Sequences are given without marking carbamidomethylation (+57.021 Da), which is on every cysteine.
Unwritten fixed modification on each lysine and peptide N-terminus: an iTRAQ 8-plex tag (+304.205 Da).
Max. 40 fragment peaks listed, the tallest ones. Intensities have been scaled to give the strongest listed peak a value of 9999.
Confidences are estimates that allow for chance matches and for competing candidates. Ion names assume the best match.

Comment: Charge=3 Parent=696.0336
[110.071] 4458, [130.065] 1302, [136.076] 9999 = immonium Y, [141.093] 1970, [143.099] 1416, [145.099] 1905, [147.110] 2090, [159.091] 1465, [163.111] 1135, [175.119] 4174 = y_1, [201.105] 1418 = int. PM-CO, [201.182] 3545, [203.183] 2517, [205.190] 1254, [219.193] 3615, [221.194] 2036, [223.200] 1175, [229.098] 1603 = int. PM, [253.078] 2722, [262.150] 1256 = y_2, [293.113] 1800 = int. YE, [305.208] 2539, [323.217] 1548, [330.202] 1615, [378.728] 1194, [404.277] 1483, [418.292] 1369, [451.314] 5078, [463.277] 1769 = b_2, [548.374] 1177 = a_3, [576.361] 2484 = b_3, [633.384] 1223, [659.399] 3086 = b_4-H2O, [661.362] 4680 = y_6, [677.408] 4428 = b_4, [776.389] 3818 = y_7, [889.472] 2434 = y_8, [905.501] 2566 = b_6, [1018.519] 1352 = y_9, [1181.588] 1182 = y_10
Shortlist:
* GTLTPMYELDGTQLSR - almost certain
Modified residues: only the fixed ones | Error: +3.4 ppm | Intensity explained: 50% | Source protein: Adenosine deaminase (C7M84_016424, A0A3R7LX68) | Location: 59-74 | Observed mass: 2085.079 Da

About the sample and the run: The sample was obtained from Penaeus vannamei. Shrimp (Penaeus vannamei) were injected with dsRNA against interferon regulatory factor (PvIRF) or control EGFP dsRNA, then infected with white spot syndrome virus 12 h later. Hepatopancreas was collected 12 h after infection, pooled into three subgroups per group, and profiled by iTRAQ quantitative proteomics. Recorded for this sample: material: hepatopancreas; treatment: white spot syndrome virus infection; time: 12 h post infection. Proteolysis: trypsin. The data come from Q Exactive HF.